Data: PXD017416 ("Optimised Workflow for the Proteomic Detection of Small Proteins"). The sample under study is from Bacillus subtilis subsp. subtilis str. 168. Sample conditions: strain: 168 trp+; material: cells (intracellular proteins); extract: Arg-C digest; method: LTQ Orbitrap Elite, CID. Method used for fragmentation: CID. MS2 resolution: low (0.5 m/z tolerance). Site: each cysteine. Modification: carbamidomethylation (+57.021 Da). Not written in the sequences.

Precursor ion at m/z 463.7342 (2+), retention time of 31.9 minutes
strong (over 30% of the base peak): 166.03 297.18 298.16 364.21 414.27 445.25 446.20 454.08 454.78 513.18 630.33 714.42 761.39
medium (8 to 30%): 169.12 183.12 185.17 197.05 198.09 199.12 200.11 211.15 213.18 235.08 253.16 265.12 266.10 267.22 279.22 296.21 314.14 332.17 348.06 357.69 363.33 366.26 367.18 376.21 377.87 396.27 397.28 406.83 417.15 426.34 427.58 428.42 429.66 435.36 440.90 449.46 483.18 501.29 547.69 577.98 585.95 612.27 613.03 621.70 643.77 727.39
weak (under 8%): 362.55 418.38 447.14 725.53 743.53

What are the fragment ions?
y1 +F (166.03), y2 +M (297.18), y4 +SE (513.18), y6 +TI (727.39), b2 +AK (200.11), b4 +TI (414.27), b5 +S (501.29), b6 +E (630.33), b7 +M (761.39), b2-NH3 (183.12), b4-H2O (396.27), b7-H2O (743.53), p-H2O++ (454.78)

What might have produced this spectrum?
AKTISEMF
Confidence: 99%

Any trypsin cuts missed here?
Yes: after K2 (1 in all).